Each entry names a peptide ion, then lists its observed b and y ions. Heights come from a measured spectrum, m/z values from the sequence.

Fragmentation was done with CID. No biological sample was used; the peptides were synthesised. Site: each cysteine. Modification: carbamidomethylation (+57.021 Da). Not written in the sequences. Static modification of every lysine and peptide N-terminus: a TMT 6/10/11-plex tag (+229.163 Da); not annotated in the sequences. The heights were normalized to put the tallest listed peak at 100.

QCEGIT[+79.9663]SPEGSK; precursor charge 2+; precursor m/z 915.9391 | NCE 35
  358.229[6] <b1>
  376.276[24] <y1>
  463.308[3] <y2>
  518.259[5] <b2>
  520.329[22] <y3>
  592.792[2] <y9++>
  647.302[22] <b3>
  649.372[8] <y4>
  657.313[4] <y10++>
  704.323[6] <b4>
  737.328[4] <y11++>
  746.425[44] <y5>
  817.408[21] <b5>
  833.457[100] <y6>
  998.422[1] <b6>
  1014.471[2] <y7>
  1085.454[3] <b7>
  1182.506[1] <b8>
  1184.576[10] <y9>
  1311.549[6] <b9>
  1313.619[2] <y10>
  1368.570[2] <b10>
  1455.602[2] <b11>
  1473.649[1] <y11>

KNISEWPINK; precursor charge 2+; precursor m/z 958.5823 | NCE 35
  376.276[14] <y1>
  490.319[21] <y2>
  515.818[5] <b5++>
  587.428[18] <b1>
  603.403[3] <y3>
  608.858[3] <b6++>
  657.385[8] <b7++>
  700.456[100] <y4>
  701.471[36] <b2>
  713.927[2] <b8++>
  770.948[7] <b9++>
  814.555[18] <b3>
  886.535[57] <y5>
  901.587[14] <b4>
  1015.577[8] <y6>
  1030.630[66] <b5>
  1102.609[27] <y7>
  1215.693[15] <y8>
  1216.709[75] <b6>
  1313.762[6] <b7>
  1329.736[25] <y9>
  1426.846[21] <b8>
  1540.889[21] <b9>

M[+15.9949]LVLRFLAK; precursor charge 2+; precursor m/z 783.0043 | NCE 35
  376.276[100] <y1>
  377.206[35] <b1>
  447.313[22] <y2>
  488.829[17] <y6++>
  490.290[15] <b2>
  503.309[10] <b6++>
  559.852[4] <b7++>
  560.397[29] <y3>
  589.358[22] <b3>
  594.905[36] <y8++>
  702.442[5] <b4>
  707.465[44] <y4>
  858.543[21] <b5>
  863.566[15] <y5>
  976.651[24] <y6>
  1005.612[5] <b6>
  1075.719[14] <y7>
  1118.696[20] <b7>
  1188.803[28] <y8>
  1189.733[64] <b8>

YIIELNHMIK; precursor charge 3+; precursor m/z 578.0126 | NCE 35
  376.276[40] <y1>
  379.233[23] <y4++>
  393.234[2] <b1>
  436.255[5] <y5++>
  489.360[100] <y2>
  492.797[7] <y6++>
  506.318[5] <b2>
  556.819[48] <b7++>
  557.318[45] <y7++>
  613.860[15] <y8++>
  619.402[10] <b3>
  620.400[64] <y3>
  622.339[53] <b8++>
  670.402[10] <y9++>
  678.881[18] <b9++>
  748.444[34] <b4>
  757.459[8] <y4>
  861.528[15] <b5>
  871.502[2] <y5>
  975.571[43] <b6>

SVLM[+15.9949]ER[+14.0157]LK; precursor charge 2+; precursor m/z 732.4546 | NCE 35
  317.202[21] <b1>
  376.276[36] <y1>
  394.763[4] <y4++>
  416.271[34] <b2>
  468.281[3] <y5++>
  488.278[14] <b6++>
  489.360[25] <y2>
  524.823[5] <y6++>
  529.355[44] <b3>
  544.820[25] <b7++>
  574.357[12] <y7++>
  659.477[100] <y3>
  676.390[50] <b4>
  788.519[16] <y4>
  805.433[52] <b5>
  935.555[14] <y5>
  975.549[10] <b6>
  1048.639[21] <y6>
  1088.634[19] <b7>
  1147.707[13] <y7>

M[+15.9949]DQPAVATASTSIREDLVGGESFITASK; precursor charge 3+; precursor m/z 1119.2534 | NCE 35
  376.276[11] <y1>
  492.233[11] <b2>
  887.449[11] <b6>
  959.973[44] <b16++>
  982.577[11] <y7>
  1059.534[11] <b8>
  1066.049[33] <b18++>
  1094.559[22] <b19++>
  1187.592[11] <b21++>
  1225.663[11] <y10>
  1235.155[11] <y22++>
  1320.208[11] <y24++>
  1368.734[56] <y25++>
  1432.764[100] <y26++>
  1437.815[44] <y12>
  1490.277[11] <y27++>
  1490.742[33] <b27++>

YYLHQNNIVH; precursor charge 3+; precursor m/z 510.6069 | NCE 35
  156.077[12] <y1>
  255.145[4] <y2>
  362.690[8] <y6++>
  368.229[2] <y3>
  393.234[2] <b1>
  403.724[16] <b4++>
  431.220[8] <y7++>
  467.753[24] <b5++>
  482.272[5] <y4>
  487.762[4] <y8++>
  524.774[3] <b6++>
  556.297[3] <b2>
  569.294[2] <y9++>
  581.796[24] <b7++>
  596.315[6] <y5>
  638.338[70] <b8++>
  669.381[16] <b3>
  687.872[100] <b9++>
  724.374[8] <y6>
  806.440[6] <b4>
  861.433[1] <y7>